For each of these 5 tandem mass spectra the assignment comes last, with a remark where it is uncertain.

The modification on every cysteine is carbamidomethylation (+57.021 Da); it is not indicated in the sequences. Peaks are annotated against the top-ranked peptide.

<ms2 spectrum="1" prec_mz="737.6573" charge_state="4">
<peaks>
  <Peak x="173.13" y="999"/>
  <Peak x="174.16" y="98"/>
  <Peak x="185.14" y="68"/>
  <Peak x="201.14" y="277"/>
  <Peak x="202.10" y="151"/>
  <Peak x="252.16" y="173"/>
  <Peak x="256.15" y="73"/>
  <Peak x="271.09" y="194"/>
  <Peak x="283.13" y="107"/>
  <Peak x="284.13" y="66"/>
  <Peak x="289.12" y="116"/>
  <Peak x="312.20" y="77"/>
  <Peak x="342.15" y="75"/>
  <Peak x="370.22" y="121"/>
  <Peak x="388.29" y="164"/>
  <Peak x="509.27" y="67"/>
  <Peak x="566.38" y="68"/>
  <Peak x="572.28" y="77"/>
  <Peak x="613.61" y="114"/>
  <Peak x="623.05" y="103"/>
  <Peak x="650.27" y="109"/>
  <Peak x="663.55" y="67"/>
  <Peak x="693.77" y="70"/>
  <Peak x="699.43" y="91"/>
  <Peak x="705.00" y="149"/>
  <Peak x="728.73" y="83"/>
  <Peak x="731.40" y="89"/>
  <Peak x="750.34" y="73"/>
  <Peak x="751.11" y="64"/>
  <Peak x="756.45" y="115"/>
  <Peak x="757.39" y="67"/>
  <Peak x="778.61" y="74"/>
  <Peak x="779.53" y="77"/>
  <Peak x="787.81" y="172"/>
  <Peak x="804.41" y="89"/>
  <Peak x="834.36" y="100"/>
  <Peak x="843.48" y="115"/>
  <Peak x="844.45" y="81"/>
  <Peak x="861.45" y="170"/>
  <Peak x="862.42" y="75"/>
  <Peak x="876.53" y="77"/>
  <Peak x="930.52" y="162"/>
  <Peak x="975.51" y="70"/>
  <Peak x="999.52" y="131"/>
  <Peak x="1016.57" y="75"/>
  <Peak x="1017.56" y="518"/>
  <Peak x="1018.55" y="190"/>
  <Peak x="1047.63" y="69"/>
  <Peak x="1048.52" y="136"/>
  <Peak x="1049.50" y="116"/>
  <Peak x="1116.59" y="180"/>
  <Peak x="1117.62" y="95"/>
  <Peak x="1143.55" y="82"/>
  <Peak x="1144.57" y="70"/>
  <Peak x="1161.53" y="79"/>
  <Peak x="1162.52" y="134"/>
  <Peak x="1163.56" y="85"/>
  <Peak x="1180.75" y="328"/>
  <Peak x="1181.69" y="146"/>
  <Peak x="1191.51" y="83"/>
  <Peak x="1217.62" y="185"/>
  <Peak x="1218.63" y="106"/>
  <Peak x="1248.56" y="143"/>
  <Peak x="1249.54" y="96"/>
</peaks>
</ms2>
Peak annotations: no assignments
ID: unknown

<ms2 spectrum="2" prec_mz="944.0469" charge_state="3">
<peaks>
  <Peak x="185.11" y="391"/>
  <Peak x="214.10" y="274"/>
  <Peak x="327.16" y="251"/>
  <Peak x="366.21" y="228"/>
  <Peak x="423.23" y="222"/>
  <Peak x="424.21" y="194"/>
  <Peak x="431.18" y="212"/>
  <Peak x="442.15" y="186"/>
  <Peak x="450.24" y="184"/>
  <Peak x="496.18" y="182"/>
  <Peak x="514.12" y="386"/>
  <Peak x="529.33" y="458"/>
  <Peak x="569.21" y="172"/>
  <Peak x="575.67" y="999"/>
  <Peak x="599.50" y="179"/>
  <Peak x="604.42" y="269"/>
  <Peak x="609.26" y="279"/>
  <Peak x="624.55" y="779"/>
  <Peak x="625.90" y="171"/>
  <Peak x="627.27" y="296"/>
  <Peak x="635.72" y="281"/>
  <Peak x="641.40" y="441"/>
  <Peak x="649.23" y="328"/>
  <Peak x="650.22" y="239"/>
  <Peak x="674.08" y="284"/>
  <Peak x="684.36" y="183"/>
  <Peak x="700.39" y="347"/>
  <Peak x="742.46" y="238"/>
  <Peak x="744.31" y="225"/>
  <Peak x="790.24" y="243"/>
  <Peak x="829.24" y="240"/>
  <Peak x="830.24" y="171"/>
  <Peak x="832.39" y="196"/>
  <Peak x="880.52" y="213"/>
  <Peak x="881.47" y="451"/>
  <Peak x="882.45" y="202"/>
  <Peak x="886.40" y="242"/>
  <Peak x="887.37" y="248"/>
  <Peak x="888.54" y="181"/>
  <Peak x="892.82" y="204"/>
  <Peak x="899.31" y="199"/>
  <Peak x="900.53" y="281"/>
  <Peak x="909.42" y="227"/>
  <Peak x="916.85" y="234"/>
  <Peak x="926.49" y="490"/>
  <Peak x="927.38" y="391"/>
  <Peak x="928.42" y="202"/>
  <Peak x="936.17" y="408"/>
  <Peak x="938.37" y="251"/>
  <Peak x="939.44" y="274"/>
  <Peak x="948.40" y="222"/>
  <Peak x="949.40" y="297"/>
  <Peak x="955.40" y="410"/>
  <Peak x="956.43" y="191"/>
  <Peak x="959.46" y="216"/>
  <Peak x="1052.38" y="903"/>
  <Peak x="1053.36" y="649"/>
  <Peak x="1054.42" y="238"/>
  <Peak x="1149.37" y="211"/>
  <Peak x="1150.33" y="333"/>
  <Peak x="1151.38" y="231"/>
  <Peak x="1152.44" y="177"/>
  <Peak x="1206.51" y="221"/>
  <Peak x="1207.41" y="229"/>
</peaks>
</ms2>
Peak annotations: no assignments
ID: unidentified

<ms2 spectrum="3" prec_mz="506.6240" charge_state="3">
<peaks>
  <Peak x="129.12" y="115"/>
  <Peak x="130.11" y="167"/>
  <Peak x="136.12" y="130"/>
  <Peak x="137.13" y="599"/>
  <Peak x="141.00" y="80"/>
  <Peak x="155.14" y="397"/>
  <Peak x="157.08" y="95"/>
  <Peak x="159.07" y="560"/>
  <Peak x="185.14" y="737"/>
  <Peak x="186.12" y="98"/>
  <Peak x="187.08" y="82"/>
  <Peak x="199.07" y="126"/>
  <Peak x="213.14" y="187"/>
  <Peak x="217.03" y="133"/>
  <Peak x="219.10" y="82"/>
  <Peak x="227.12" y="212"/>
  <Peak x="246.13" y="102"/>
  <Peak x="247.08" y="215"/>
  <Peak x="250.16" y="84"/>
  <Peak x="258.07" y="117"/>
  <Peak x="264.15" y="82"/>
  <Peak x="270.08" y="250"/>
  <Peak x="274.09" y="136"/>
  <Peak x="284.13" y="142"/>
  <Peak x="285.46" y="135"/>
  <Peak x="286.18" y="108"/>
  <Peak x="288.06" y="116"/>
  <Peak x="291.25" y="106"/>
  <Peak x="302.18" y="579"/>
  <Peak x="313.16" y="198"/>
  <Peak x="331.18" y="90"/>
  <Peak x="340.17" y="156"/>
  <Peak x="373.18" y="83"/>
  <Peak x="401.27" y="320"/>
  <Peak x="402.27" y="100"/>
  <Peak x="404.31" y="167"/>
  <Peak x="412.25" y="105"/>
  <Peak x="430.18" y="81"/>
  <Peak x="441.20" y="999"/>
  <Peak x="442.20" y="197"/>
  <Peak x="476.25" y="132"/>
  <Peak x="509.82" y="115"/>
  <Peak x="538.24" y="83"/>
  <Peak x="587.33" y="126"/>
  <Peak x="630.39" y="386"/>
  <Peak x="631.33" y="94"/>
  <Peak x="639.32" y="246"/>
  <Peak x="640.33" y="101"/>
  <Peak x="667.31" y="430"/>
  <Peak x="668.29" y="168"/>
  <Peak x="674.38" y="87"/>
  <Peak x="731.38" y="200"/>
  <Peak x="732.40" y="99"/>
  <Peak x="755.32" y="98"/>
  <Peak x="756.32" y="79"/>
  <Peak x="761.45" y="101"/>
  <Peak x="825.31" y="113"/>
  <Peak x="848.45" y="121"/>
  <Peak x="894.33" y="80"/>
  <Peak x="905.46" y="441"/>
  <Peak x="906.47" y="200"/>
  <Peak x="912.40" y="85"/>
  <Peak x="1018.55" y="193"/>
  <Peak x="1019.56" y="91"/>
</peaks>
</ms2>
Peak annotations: 155.14 -> y(1) +K(+8), 291.25 -> y(2) +K(+8), 404.31 -> y(3) +L, 630.39 -> y(5) +PE, 761.45 -> y(6) +M, 848.45 -> y(7) +S, 905.46 -> y(8) +G, 1018.55 -> y(9) +L, 509.82 -> y(9)(2+), 213.14 -> b(2) +VI, 284.13 -> b(3) +A, 137.13 -> y(1)-H2O, 185.14 -> a(2), 631.33 -> y(5) iso1, 906.47 -> y(8) iso1, 1019.56 -> y(9) iso1
ID: VIASELGSMPELK(+8)K(+8)
Assignment confidence: 99%
Other possibilities: none
PTMs: a heavy SILAC label on K13 and a heavy SILAC label on K14
Formula: C54[13C]12H116N12[15N]4O21S
Cleavages seen: 10 of 13
From protein: Leucine--tRNA ligase, cytoplasmic (LARS1, Q9P2J5)

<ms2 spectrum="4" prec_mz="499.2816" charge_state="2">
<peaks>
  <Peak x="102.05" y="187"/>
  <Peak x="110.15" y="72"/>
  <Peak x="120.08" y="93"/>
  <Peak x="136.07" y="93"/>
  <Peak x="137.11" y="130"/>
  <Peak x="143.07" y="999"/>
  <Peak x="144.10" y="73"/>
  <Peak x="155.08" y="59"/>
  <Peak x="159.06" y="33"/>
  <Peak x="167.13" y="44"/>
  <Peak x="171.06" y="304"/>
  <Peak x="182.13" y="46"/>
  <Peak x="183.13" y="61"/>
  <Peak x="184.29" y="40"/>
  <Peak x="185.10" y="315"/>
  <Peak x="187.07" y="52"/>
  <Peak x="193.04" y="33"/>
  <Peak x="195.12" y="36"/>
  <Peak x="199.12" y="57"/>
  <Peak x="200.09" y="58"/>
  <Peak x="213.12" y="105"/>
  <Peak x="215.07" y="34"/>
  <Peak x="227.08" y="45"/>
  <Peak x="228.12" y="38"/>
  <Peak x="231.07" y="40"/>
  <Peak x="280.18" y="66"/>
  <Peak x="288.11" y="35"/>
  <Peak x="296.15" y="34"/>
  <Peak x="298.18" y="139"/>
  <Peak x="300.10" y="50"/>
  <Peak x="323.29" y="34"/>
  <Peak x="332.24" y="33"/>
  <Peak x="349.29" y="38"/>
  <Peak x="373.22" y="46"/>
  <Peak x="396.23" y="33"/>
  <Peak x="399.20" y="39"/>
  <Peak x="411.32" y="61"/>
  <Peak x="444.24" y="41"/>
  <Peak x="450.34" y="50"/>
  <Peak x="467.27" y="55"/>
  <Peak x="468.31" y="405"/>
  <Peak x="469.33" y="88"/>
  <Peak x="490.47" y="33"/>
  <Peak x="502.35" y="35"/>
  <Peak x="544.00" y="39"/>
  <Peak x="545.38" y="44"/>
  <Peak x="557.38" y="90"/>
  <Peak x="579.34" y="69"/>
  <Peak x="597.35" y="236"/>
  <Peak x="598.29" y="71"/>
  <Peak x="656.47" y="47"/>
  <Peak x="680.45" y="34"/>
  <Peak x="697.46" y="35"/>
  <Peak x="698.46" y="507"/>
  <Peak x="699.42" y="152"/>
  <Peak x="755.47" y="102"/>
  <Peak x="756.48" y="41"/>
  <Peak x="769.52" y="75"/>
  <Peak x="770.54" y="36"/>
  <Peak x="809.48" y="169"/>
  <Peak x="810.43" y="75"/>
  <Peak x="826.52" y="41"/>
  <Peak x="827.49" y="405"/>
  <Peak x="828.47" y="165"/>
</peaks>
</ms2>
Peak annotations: 185.10 -> y(1) +R(+10), 298.18 -> y(2) +L, 411.32 -> y(3) +L, 468.31 -> y(4) +G, 597.35 -> y(5) +E, 698.46 -> y(6) +T, 827.49 -> y(7) +E, 171.06 -> b(2) +GL, 300.10 -> b(3) +E, 167.13 -> y(1)-H2O, 280.18 -> y(2)-H2O, 450.34 -> y(4)-H2O, 579.34 -> y(5)-H2O, 680.45 -> y(6)-H2O, 809.48 -> y(7)-H2O, 143.07 -> a(2), 373.22 -> a(4), 469.33 -> y(4) iso1, 598.29 -> y(5) iso1, 699.42 -> y(6) iso1, 828.47 -> y(7) iso1
ID: GLETEGLLR(+10)
Assignment confidence: 99%
Other possibilities: none
PTMs: a heavy SILAC label on R9
Formula: C36[13C]6H74N8[15N]4O15
Cleavages seen: 7 of 8
From protein: Rho GTPase-activating protein 18 (ARHGAP18, Q8N392)

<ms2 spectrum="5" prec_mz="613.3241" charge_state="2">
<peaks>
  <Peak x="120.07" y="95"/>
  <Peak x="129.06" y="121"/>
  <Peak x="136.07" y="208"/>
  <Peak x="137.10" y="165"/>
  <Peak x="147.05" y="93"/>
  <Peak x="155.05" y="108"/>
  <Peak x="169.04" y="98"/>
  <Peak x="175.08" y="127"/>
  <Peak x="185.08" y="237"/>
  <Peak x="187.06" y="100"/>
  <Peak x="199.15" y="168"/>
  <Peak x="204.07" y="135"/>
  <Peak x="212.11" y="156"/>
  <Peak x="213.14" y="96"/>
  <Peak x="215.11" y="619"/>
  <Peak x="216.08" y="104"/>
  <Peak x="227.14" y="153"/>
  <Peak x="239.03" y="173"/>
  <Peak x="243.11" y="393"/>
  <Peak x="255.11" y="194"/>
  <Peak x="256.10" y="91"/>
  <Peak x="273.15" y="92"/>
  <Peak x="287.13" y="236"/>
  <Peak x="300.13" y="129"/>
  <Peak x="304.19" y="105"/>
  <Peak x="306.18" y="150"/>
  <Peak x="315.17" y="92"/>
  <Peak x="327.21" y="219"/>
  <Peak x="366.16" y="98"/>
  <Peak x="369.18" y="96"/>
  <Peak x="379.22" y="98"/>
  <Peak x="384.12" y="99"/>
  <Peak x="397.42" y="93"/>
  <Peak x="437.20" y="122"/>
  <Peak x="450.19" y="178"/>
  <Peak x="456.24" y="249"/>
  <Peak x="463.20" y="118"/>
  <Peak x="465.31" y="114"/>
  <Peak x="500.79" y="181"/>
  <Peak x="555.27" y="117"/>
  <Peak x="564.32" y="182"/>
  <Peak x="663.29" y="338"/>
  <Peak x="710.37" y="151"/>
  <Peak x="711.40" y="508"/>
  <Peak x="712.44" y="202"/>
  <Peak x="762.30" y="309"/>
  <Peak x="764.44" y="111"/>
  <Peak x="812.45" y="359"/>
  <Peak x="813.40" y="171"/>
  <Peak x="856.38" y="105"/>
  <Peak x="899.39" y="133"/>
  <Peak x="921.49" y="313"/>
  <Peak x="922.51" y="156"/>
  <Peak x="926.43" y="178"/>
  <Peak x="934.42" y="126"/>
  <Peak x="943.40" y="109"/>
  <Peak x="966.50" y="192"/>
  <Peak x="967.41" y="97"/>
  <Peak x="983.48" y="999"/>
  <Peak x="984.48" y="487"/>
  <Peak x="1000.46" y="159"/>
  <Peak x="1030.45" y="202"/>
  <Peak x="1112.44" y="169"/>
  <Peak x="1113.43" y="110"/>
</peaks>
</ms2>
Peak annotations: 185.08 -> y(1) +R(+10), 256.10 -> y(2) +A, 327.21 -> y(3) +A, 456.24 -> y(4) +E, 555.27 -> y(5) +V, 711.40 -> y(7) +VG, 812.45 -> y(8) +T, 926.43 -> y(9) +N, 983.48 -> y(10) +G, 1112.44 -> y(11) +E, 243.11 -> b(2) +LE, 300.13 -> b(3) +G, 899.39 -> b(9), 966.50 -> y(10)-NH3, 215.11 -> a(2), 712.44 -> y(7) iso1, 813.40 -> y(8) iso1, 967.41 -> y(10)-NH3 iso1, 984.48 -> y(10) iso1, 1113.43 -> y(11) iso1
ID: LEGNTVGVEAAR(+10)
Assignment confidence: 99%
Other possibilities: none
PTMs: a heavy SILAC label on R12
Formula: C44[13C]6H86N12[15N]4O19
Cleavages seen: 10 of 11
From protein: Ran GTPase-activating protein 1 (RANGAP1, P46060)

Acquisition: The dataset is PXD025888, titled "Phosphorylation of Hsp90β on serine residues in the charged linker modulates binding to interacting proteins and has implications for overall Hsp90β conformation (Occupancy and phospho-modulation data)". Source organism: Homo sapiens. Data acquired on Orbitrap Fusion. Fragment masses are of low resolution, good to about 0.5 m/z.